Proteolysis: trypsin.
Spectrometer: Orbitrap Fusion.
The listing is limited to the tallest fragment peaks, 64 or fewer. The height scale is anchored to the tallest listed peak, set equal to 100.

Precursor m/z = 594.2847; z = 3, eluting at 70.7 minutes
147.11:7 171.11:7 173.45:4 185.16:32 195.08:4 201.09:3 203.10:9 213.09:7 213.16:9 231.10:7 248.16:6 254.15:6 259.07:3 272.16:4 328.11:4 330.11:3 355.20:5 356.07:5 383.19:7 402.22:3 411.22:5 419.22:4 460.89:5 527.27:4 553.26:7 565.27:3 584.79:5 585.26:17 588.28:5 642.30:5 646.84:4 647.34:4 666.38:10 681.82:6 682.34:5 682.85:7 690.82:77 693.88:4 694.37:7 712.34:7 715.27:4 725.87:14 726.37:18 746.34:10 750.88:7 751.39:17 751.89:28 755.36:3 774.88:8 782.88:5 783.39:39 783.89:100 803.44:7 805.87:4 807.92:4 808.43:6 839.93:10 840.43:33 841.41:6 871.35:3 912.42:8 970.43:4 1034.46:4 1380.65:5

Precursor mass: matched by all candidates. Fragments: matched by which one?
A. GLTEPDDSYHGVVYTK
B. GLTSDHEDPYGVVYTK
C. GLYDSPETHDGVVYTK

A, sequence GLTEPDDSYHGVVYTK.

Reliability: 99%
Fragment ions: 147.11 -> y(1), 171.11 -> b(2), 248.16 -> y(2), 254.15 -> b(3)-H2O, 272.16 -> b(3), 328.11 -> internal PDD, 383.19 -> b(4)-H2O, 402.22 -> y(7)^2, 411.22 -> y(3), 527.27 -> y(9)^2, 584.79 -> y(10)^2, 588.28 -> precursor-H2O^3, 642.30 -> y(11)^2, 666.38 -> y(6), 681.82 -> y(12)-H2O^2, 690.82 -> y(12)^2, 715.27 -> internal PDDSYH, 746.34 -> y(13)-H2O^2, 755.36 -> y(13)^2, 803.44 -> y(7), 805.87 -> y(14)^2, 1380.65 -> y(12)